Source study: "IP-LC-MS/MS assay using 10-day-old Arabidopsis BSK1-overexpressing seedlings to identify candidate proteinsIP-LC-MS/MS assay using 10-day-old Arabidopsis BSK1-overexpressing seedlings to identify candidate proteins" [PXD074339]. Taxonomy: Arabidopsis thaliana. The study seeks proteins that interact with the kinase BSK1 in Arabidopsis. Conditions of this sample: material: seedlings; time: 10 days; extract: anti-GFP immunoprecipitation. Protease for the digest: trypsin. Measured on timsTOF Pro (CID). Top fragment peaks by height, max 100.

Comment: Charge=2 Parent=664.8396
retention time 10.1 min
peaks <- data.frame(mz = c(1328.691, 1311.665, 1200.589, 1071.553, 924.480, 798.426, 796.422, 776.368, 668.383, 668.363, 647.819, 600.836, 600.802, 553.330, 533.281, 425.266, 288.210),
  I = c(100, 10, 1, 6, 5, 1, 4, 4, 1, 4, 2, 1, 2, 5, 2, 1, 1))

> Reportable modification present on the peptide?
No.

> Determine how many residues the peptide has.
A total of 10 residues.

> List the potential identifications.
- KEFQQDQHLR: 99%

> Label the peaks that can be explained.
288.210 is y2 | 425.266 is y3 | 553.330 is y4 | 668.363 is y5 | 796.422 is y6 | 924.480 is y7 | 1071.553 is y8 | 1200.589 is y9 | 600.802 is y9(2+) | 533.281 is b4 | 776.368 is b6 | 1328.691 is parent

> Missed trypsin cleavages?
Cleavage was missed after K1, for a total of 1.

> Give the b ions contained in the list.
b4 and b6.